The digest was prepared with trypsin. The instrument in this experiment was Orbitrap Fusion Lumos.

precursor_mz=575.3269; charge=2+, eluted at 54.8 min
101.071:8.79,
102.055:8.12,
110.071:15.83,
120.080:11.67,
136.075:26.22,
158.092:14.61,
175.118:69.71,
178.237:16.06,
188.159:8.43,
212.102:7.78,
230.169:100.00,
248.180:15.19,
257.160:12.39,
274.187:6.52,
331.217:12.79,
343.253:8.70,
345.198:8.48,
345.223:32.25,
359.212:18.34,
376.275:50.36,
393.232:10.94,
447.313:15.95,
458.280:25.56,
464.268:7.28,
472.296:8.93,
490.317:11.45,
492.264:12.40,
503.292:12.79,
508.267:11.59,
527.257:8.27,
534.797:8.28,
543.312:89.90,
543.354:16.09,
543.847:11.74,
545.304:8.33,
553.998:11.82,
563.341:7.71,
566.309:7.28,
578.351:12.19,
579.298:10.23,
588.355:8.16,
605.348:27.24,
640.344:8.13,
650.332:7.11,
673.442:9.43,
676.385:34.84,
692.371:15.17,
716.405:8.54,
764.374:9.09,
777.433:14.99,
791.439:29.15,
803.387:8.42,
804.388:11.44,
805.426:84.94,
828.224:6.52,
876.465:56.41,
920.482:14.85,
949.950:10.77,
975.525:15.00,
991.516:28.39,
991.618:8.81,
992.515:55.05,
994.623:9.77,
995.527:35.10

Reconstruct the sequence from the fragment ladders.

Converting the precursor at m/z 575.3269 (2+) to neutral mass gives 1148.639 Da.

y series | from C-terminus | start H2O + H+ (19.018):
y1 175.118: +156.100 = R
y2 274.187: +99.069 = V
y3 345.223: +71.036 = A
y5 545.304: +200.081 = possibly A + E (order not shown)
y6 692.371: +147.067 = F
y7 791.439: +99.068 = V
Beyond the last y ion, up to the whole peptide (MH+): 358.21 = E with the terminal +229.16

We read the b series from the N-terminus, starting from a proton (1.007):
b1 359.212: +358.205 = E with the terminal +229.16
b2 458.280: +99.068 = V
b3 605.348: +147.068 = F
b4 676.385: +71.037 = A
b5 805.426: +129.041 = E
b6 876.465: +71.039 = A
b7 975.525: +99.060 = V
Last b -> MH+ - H2O (whole peptide): 156.11 = R

The matching peptide is [TMT6plex]-EVFAEAVR; 1148.639 Da is its calculated mass.

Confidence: almost certain
Labelled peaks:
- immonium E, 102.06
- immonium F, 120.08
- y1-NH3, 158.09
- y1, 175.12
- tag ion, 230.17
- y2-NH3, 257.16
- y2, 274.19
- a1, 331.22
- y3, 345.22
- b1, 359.21
- b2, 458.28
- y5, 545.30
- b3, 605.35
- b4, 676.39
- y6, 692.37
- a5, 777.43
- y7, 791.44
- b5, 805.43
- b6, 876.47
- b7, 975.53